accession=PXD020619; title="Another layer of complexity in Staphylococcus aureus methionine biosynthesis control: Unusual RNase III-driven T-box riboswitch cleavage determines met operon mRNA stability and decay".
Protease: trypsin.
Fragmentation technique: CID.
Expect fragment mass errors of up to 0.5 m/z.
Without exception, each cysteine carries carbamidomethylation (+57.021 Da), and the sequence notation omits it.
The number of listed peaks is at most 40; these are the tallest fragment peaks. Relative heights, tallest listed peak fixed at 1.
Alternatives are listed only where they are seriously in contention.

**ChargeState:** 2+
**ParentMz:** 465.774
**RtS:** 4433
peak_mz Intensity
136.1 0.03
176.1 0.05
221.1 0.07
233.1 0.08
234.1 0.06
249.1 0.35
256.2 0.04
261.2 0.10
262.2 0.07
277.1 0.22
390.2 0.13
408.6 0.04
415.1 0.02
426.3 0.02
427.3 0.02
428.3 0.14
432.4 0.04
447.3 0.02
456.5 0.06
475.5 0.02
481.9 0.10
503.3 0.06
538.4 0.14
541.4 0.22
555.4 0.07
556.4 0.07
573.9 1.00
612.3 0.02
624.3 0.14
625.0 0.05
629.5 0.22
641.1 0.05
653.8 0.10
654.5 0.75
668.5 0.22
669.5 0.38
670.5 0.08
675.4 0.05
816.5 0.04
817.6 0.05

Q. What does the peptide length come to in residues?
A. Its length is 8 residues.

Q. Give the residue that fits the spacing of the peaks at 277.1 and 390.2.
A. Peak-to-peak difference 113.1; matches leucine or isoleucine (L/I), residue mass 113.1.

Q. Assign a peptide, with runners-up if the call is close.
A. LYLIGDTK[Label:13C(6)15N(2)] (confidence 99%)

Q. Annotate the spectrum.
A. {"136.1": "imm Y", "249.1": "a2", "256.2": "y2", "277.1": "b2", "390.2": "b3", "428.3": "y4", "503.3": "b4", "541.4": "y5", "654.5": "y6", "675.4": "b6", "817.6": "y7"}

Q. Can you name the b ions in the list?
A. b2, b3, b4 and b6.

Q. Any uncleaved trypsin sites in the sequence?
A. Missed cleavages: none.

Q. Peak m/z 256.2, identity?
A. That peak, m/z 256.2, is y2: the last 2 residues (TK), charge 1+.